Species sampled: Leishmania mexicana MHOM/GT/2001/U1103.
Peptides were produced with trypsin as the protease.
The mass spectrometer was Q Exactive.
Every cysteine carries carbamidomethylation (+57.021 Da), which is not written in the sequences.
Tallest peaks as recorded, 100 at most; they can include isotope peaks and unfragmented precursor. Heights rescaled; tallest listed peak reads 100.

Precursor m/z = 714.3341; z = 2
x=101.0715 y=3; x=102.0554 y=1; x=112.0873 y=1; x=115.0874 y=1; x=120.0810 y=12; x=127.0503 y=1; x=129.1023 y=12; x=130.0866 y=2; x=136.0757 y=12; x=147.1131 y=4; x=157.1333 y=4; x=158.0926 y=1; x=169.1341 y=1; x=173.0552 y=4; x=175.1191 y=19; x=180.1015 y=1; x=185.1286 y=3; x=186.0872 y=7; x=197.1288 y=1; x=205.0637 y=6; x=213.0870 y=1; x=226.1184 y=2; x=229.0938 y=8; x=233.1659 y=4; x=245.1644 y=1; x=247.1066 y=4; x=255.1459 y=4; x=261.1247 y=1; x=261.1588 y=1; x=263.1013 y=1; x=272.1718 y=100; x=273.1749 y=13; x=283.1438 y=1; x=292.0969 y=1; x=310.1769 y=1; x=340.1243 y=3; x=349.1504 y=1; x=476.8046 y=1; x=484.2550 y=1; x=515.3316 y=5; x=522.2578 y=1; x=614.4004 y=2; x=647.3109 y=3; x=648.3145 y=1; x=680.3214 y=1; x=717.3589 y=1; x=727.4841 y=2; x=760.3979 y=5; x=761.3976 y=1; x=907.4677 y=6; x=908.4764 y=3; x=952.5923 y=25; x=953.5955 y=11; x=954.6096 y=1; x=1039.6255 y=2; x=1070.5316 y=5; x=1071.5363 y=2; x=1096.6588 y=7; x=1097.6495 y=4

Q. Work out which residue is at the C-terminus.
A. Arginine, R.

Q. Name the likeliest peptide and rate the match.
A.
#1 GDGQYFLYPDPR	confident

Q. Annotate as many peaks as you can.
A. y2 272.1718; y1 175.1191; y2 isotope 273.1749; imm F 120.0810; imm Y 136.0757; int(GQ) 186.0872; y7 907.4677; y6 760.3979; y8 1070.5316; y2-NH3 255.1459; int(FL-CO) 233.1659; b2 173.0552; y5 647.3109; b4-H2O 340.1243; y7 isotope 908.4764; imm Q 101.0715; y8 isotope 1071.5363; int(FL) 261.1588; y1-NH3 158.0926; y4 484.2550; y5 isotope 648.3145; int(PD) 213.0870; y6 isotope 761.3976; imm R-NH3 112.0873; int(GQY) 349.1504; int(YP) 261.1247

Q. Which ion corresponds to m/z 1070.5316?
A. The ion observed at m/z 1070.5316 is y8. It represents the last 8 residues (YFLYPDPR), charge 1+.

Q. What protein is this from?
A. Endoplasmin homolog (LMXM_08_29_0760, E9AM02), residues 189 to 200.

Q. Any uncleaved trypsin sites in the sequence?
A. None were missed.

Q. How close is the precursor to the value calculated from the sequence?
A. That is an error of +1.3 ppm, since the calculated m/z is 714.3331.